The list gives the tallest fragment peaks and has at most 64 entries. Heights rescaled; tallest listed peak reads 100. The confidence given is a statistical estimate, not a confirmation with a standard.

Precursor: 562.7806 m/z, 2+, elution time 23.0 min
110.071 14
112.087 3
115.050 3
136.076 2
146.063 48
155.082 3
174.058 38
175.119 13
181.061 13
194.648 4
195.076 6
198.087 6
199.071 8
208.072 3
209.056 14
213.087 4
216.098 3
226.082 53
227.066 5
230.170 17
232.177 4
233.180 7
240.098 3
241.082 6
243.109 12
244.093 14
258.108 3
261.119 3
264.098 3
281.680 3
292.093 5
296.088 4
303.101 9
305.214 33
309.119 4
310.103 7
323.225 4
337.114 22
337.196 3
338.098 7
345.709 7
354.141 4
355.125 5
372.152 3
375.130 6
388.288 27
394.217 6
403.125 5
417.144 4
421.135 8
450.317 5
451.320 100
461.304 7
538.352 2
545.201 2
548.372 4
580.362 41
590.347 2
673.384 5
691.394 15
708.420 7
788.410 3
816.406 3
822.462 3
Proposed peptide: [Acetyl]-MADGQEK[TMTpro]
Match confidence: likely
Competing matches: [Acetyl]-MADQGEK[TMTpro] - long shot
Two adjacent residues could be the other way round.
Measured neutral mass: 1123.547 Da
What each peak is, taking the likeliest candidate:
146.063: a1
174.058: b1
244.093: internal ADG
305.214: cleaved tag
372.152: internal ADGQ
417.144: b4
451.320: y1
545.201: b5
580.362: y2
691.394: y3-NH3
708.420: y3

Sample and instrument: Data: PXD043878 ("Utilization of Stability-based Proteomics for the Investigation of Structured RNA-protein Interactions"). The analysed material came from Homo sapiens. Sample conditions: strain: LNCaP; material: nuclear lysate. Digestion of the proteins employed trypsin. Recorded with HCD fragmentation (instrument: Orbitrap Exploris 480).